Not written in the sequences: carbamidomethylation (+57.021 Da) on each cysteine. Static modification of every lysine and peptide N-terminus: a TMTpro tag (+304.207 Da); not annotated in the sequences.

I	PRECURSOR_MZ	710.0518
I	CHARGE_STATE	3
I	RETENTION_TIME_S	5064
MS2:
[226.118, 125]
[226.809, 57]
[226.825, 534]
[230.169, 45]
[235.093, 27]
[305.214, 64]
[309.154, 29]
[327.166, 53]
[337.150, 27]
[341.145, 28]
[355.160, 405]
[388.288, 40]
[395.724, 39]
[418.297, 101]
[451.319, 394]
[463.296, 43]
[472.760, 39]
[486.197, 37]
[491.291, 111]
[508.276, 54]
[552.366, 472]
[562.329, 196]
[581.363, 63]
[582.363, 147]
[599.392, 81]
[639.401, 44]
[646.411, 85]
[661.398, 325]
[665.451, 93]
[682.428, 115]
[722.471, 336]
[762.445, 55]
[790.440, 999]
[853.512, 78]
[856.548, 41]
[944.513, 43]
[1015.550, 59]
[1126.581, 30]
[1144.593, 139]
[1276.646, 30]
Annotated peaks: y1 +K (451.319), y2 +T (552.366), y3 +L (665.451), y4 +G (722.471), y5 +M (853.512), b1 +W (491.291), b2 +A (562.329), b3 +V (661.398), b4 +E (790.440), b6 +PG (944.513), b7 +A (1015.550), b8 +E (1144.593), b8-H2O (1126.581), a1 (463.296), a4 (762.445), int. PGA (226.118), int. EPGA (355.160), int. PGAEM (486.197), whole tag (305.214)
Likeliest peptide: WAVEPGAEMMGLTK - 0.99
Modified residues: only the fixed ones
Explained intensity: 70%
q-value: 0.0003
Source protein: Putative haloacid dehalogenase-like hydrolase (Bd0205, Q6MR89)
Organism: Bdellovibrio bacteriovorus

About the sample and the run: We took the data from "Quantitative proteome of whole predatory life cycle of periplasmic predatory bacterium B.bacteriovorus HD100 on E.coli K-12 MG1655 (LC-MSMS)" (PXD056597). The sample originates from Bdellovibrio bacteriovorus HD100. Recorded for this sample: strain: HD100 and K-12 MG1655; material: cell pellet; genotype: wild type; medium: Ca/HEPES buffer. The digestion used trypsin. Acquisition instrument: Orbitrap Fusion Lumos.